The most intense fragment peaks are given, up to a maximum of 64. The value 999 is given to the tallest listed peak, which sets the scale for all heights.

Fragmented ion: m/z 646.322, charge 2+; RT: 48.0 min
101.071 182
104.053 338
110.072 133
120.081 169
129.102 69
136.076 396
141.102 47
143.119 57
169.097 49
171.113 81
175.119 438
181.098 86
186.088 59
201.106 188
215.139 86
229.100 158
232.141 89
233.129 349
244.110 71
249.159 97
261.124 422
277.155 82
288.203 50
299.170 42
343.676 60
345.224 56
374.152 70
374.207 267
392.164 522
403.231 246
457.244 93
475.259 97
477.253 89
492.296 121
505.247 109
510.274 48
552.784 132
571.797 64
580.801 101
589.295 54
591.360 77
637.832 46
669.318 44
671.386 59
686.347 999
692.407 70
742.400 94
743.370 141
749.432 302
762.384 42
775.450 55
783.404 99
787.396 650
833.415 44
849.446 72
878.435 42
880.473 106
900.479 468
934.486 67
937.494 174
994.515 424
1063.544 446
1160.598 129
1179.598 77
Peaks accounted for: 175.119 is y1 | 403.231 is y3 | 589.295 is y5 | 686.347 is y6 | 343.676 is y6^2+ | 787.396 is y7 | 900.479 is y8 | 1063.544 is y9 | 1160.598 is y10 | 580.801 is y10^2+ | 229.100 is b2 | 392.164 is b3 | 505.247 is b4 | 669.318 is y6-17 | 571.797 is y10-18^2+ | 374.152 is b3-18 | 201.106 is a2 | 477.253 is a4 | 141.102 is int(PA-28) | 169.097 is int(PA) | 215.139 is int(LT) | 233.129 is int(PY-28) | 249.159 is int(YL-28) | 261.124 is int(PY) | 277.155 is int(YL) | 374.207 is int(PYL) | 475.259 is int(PYLT) | 104.053 is immonium M | 136.076 is immonium Y
Matches:
1) MPYLTPADIDR (99%)
Intensity explained: 67%
Cleavages seen: 8 of 10
Protein match: Uncharacterized protein (FRAAL1240, Q0RRB9)
Protein positions: 637-647
Measured neutral mass: 1290.629 Da

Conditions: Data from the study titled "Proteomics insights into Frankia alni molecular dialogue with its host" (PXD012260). The sample analysed here came from Frankia alni ACN14a. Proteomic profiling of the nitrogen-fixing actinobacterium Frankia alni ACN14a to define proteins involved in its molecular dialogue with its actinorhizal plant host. Recorded for this sample: strain: ACN14a. The digest was prepared with trypsin. Tandem mass spectra were obtained on Q Exactive.